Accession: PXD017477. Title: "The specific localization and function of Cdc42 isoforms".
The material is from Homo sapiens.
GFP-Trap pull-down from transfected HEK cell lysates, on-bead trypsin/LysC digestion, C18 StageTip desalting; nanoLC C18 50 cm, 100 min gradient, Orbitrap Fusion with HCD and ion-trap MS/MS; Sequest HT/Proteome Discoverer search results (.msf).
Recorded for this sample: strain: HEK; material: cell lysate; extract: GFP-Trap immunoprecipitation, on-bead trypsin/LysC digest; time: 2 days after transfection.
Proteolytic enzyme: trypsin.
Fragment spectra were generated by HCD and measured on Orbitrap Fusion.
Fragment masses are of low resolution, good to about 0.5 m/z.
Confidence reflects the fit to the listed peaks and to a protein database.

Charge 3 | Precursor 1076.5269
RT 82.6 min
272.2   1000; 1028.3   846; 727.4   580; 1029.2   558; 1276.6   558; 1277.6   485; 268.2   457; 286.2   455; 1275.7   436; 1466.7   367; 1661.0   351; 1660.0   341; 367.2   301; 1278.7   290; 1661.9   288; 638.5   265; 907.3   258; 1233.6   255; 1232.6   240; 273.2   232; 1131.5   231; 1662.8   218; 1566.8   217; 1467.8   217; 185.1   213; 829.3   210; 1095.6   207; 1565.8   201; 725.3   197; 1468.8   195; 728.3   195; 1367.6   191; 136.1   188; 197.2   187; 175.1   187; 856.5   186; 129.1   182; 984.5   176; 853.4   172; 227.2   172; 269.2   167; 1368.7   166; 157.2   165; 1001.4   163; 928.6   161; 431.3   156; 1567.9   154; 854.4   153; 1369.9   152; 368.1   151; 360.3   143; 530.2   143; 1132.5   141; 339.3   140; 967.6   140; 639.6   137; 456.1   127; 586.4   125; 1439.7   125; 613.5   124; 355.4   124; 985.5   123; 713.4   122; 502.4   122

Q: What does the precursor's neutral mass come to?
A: It is 3226.559 Da, since (m/z − 1.00728) × 3 gives that value.

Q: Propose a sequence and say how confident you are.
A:
1) REYYIQLESGQVPVYAVTFQEPENDPR, 99%

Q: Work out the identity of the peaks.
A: 175.1 y1, 272.2 y2, 727.4 y6, 856.5 y7, 984.5 y8, 1131.5 y9, 1232.6 y10, 1565.8 y13, 286.2 b2, 725.3 b5, 853.4 b6, 1095.6 b8, 1367.6 b11, 1466.7 b12, 157.2 y1-H2O, 268.2 b2-H2O, 431.3 b3-H2O, 129.1 a1, 136.1 imm(Y), 728.3 y6 isotope, 985.5 y8 isotope, 1132.5 y9 isotope, 1368.7 b11 isotope, 1467.8 b12 isotope, 1566.8 y13 isotope

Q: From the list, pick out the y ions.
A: y1, y2, y6, y7, y8, y9, y10 and y13.

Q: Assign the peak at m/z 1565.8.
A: m/z 1565.8, ion y13, the last 13 residues (YAVTFQEPENDPR), charge 1+.